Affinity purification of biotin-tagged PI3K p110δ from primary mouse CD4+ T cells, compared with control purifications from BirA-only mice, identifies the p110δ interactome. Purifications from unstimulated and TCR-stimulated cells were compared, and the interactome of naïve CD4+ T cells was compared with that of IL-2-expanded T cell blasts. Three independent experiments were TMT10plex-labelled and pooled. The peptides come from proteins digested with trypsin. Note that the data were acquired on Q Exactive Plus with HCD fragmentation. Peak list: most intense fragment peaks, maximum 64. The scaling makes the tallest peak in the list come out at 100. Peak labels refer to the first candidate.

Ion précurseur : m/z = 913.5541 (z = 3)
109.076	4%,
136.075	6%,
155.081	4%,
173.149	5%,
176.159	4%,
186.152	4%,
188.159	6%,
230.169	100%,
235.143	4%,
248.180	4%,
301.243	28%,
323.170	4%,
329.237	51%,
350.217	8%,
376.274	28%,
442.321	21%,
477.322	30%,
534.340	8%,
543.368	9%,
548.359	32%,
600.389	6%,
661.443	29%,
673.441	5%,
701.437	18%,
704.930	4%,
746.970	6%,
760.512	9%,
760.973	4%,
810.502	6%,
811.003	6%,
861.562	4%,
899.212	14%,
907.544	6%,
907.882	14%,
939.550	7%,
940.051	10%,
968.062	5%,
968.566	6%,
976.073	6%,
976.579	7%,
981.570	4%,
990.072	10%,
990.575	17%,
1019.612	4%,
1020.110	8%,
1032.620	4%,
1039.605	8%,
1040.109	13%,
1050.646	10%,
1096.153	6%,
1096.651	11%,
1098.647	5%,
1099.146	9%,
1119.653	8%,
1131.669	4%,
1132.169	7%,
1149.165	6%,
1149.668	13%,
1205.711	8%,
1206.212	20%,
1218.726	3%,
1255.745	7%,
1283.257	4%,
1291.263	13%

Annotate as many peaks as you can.
y1 +K[+229.1629] = 376.274; y2 +T = 477.322; y3 +A = 548.359; y4 +L = 661.443; y5 +V = 760.512; y6 +T = 861.562; y8 +GN = 1032.620; y9 +S = 1119.653; y10 +V = 1218.726; y18^2 = 1019.612; y20^2 +GT = 1098.647; y21^2 +T = 1149.165; y22^2 +L = 1205.711; b1 +[+229.1629]-V = 329.237; b2 +L = 442.321; b3 +T = 543.368; b4 +G = 600.389; b5 +T = 701.437; b8^2 +PLR = 534.340; b13^2 = 760.973; b14^2 +V = 810.502; b17^2 +SGN = 939.550; b18^2 +T = 990.072; b19^2 +V = 1039.605; b20^2 +L = 1096.153; b21^2 +A = 1131.669; b8-17 = 1050.646; b18-17^2 = 981.570; a1 = 301.243; a5 = 673.441; p-18^3 = 907.544; p-17^3 = 907.882; int. PG = 155.081; tag ion = 230.169; b14^2+i = 811.003; b17^2+i = 940.051; b18^2+i = 990.575; y18^2+i = 1020.110; b19^2+i = 1040.109; b20^2+i = 1096.651; y20^2+i = 1099.146; b21^2+i = 1132.169; y21^2+i = 1149.668; y22^2+i = 1206.212

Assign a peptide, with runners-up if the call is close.
[+229.1629]-VLTGTPLRPGVSIVSGNTVLATK[+229.1629] (firm)